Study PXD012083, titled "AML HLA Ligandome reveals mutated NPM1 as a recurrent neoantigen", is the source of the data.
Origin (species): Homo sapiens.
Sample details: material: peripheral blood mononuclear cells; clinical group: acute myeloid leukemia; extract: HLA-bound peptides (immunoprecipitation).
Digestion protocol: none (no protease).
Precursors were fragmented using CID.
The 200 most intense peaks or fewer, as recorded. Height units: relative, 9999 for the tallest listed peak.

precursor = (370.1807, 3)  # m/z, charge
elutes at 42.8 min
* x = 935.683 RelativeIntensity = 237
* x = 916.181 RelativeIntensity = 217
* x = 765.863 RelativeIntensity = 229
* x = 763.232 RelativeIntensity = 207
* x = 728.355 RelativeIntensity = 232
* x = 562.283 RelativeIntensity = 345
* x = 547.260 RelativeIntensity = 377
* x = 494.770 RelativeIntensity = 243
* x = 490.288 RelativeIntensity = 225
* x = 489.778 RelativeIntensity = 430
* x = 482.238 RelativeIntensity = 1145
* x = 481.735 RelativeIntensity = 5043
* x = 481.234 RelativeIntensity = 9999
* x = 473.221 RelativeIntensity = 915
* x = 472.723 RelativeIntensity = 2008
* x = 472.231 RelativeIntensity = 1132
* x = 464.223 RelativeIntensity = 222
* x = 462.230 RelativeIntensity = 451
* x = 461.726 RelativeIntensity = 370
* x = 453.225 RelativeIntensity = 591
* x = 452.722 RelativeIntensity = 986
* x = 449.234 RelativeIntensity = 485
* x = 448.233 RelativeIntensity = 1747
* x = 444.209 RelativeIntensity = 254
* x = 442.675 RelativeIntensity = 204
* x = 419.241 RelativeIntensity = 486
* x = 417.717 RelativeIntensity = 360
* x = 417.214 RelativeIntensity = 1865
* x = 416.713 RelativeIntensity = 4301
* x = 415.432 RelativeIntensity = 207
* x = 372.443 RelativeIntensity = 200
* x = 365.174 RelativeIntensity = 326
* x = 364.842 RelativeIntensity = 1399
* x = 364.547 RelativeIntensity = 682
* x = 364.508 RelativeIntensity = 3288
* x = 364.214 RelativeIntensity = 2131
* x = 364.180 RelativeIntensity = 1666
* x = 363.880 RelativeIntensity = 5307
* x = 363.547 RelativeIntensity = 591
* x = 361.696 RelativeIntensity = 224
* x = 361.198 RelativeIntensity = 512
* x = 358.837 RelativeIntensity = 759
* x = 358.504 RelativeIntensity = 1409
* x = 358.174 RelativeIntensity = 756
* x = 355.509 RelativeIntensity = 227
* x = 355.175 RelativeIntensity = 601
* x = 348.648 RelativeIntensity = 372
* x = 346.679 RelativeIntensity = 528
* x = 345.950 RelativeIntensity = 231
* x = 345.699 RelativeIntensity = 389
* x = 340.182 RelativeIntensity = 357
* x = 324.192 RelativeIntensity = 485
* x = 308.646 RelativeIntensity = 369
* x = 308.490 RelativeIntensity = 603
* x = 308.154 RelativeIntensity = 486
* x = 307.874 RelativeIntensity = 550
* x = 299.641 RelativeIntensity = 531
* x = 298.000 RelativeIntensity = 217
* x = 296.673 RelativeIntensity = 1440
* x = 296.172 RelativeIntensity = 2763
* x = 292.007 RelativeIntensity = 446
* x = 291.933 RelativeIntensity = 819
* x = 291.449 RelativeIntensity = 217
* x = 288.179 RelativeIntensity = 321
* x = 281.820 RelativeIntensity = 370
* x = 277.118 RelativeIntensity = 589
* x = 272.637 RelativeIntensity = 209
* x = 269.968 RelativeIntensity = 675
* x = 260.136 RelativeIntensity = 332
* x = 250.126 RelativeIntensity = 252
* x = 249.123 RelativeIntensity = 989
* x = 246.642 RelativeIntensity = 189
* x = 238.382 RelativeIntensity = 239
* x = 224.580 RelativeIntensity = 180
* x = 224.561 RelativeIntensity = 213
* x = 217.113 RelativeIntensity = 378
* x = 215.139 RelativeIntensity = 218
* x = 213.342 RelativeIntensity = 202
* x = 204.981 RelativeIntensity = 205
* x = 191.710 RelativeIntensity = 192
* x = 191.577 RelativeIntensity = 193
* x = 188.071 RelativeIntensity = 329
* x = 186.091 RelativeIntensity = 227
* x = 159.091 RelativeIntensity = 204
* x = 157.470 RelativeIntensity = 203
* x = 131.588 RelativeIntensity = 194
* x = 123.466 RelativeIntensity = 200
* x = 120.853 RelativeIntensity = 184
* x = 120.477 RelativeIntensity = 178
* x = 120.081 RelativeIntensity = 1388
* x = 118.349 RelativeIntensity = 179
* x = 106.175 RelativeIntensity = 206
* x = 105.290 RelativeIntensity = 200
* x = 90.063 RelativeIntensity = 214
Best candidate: FERGGNSRW
Assignment confidence: 0.99
Calculated mass: 1107.5210 Da; Precursor error: -0.6 ppm; Share of listed intensity explained: 56%; Species: Homo sapiens; Observed mass: 1107.520 Da; Order not fixed by the main ion series: none
Fragment matches: imm(F) = 120.081; imm(W) = 159.091; b3++ = 217.113; a2 = 249.123; a2 13C = 250.126; y4-H2O++ = 272.637; b2 = 277.118; y2 = 361.198; precursor-H2O+++ = 364.180; precursor-NH3+++ = 364.508; precursor-NH3+++ 13C = 364.842; precursor-NH3+++ 13C2 = 365.174; y7++ = 416.713; y7++ 13C = 417.214; y7++ 13C2 = 417.717; b8-NH3++ = 444.209; y3 = 448.233; y3 13C = 449.234; b8++ = 452.722; b8++ 13C = 453.225; b4-H2O = 472.231; y8-NH3++ = 472.723; y8-NH3++ 13C = 473.221; y8++ = 481.234; y8++ 13C = 481.735; y8++ 13C2 = 482.238; b5 = 547.260